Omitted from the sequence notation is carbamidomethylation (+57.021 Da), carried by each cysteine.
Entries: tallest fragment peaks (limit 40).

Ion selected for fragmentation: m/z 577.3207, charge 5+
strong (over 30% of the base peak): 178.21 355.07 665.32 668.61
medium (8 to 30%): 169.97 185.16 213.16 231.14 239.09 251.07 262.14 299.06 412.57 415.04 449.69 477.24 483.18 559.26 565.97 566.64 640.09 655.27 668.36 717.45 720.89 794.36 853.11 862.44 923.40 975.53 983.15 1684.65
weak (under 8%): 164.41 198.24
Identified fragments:
477.24	y4
665.32	y6
794.36	y7
923.40	y8
565.97	y14³⁺
853.11	y22³⁺
213.16	b2
185.16	a2
Suggested sequence: VILPRPGEPLDVRKLYIEESTTNSR (0.90)
Mods: none
Molecular formula: C127H212N36O40
Calculated mass: 2881.5662 Da
Error: +0.3 ppm
Matched intensity: 23%
Bond coverage: 7 of 24
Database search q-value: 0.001
From protein: Galactofuranosyltransferase GlfT2 (glfT2, A0R628)
Position in protein: 23-47
Taxon: Mycolicibacterium smegmatis
Residues whose order the peaks leave open: V1-I2, P4-D11, V12-I17, S20-T21, T22-R25

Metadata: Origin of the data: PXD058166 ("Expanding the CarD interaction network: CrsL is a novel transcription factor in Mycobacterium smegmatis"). Sample organism: Mycolicibacterium smegmatis. Sample details: material: cells; genotype: wild type (untagged); time: exponential phase (6 h); medium: Middlebrook 7H9 with 0.2% glycerol and 0.05% Tween 80; extract: anti-FLAG immunoprecipitation eluate. Protease for the digest: trypsin. The measurements used Orbitrap Fusion Lumos as the mass spectrometer and HCD for fragmentation.